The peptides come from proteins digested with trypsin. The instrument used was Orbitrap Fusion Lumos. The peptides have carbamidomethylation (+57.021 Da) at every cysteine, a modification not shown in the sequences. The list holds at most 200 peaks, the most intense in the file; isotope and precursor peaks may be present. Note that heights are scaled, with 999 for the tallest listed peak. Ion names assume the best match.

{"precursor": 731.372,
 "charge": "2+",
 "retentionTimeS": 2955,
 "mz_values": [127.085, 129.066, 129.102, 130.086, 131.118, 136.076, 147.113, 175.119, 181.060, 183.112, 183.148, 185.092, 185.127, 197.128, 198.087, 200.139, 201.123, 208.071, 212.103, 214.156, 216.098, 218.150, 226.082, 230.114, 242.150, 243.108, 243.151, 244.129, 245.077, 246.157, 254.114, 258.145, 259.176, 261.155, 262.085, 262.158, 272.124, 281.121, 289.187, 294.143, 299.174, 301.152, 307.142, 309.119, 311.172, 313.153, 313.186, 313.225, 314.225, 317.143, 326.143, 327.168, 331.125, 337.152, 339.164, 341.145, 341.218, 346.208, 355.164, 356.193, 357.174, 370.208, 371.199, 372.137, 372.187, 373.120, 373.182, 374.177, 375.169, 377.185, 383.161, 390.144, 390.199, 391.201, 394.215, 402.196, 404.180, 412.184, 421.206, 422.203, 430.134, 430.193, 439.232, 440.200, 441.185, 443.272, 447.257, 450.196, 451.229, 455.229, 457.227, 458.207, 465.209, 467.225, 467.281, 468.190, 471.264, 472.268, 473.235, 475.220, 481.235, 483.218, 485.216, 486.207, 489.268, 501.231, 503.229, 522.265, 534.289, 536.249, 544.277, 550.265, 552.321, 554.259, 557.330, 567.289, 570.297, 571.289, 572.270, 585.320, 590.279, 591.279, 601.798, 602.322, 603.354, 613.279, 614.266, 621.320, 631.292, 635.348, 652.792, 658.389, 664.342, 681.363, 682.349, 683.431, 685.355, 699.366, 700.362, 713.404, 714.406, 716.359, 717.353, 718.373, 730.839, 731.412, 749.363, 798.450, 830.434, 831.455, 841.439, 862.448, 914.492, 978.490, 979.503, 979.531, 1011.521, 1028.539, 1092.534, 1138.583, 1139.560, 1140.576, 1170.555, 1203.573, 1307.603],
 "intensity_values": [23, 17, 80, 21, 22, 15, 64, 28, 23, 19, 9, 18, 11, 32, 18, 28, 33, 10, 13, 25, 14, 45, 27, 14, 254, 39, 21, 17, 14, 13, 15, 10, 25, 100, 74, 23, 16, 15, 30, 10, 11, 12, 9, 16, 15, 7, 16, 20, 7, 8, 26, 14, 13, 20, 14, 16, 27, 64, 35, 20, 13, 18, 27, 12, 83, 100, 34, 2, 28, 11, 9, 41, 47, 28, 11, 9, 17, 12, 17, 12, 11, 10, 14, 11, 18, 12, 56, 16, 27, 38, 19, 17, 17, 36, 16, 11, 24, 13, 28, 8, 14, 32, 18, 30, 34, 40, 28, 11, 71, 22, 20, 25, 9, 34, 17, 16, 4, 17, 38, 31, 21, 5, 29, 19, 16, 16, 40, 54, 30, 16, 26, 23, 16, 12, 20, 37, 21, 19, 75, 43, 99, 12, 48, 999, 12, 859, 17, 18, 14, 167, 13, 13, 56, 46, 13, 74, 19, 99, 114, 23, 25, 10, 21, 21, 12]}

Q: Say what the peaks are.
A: y1 +K = 147.11, y2 +A = 218.15, y3 +A = 289.19, y4 +G = 346.21, y5 +T = 447.26, y6 +S = 534.29, y7 +S = 621.32, y8 +P = 718.37, y9 +I = 831.46, y10 +M(ox) = 978.49, y11 +N = 1092.53, b2 +GA = 129.07, b3 +L = 242.15, b4 +Q = 370.21, b6 +NM(ox) = 631.29, y1-H2O = 129.10, y1-NH3 = 130.09, y2-H2O = 200.14, y2-NH3 = 201.12, y8-H2O = 700.36, y10-CH4SO = 914.49, y10-NH3++ = 481.24, y11-CH4SO = 1028.54, y12-NH3 = 1203.57, y12-H2O++ = 601.80, b5-NH3 = 467.23, b6-CH4SO = 567.29, b6-H2O = 613.28, b6-NH3 = 614.27, a3 = 214.16, int. PS = 185.09, int. AL = 185.13, int. TGA-H2O = 212.10, int. TGA = 230.11, int. QN = 243.11, int. PSS-H2O = 254.11, int. NM(ox) = 262.09, int. PSS = 272.12, int. TGAA = 301.15, int. ALQ = 313.19, int. STGA = 317.14, int. LQN = 356.19, int. NM(ox)I = 375.17, int. QNM(ox) = 390.14, int. PSSTG = 430.19, int. PSSTGA = 501.23, int. LQNM(ox) = 503.23, b3 isotope = 243.15

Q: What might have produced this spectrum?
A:
1) GALQNM(ox)IPSSTGAAK - very strong

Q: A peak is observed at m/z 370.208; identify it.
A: At m/z 370.208 the ion is b4, which denotes the first 4 residues (GALQ), charge 1+.

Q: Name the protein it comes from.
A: Glyceraldehyde-3-phosphate dehydrogenase (g.32510, A0A1B6ENF3, Cuerna arida), residues 256 to 270 (shared; other genes: 1).

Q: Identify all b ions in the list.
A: b2, b3, b4 and b6.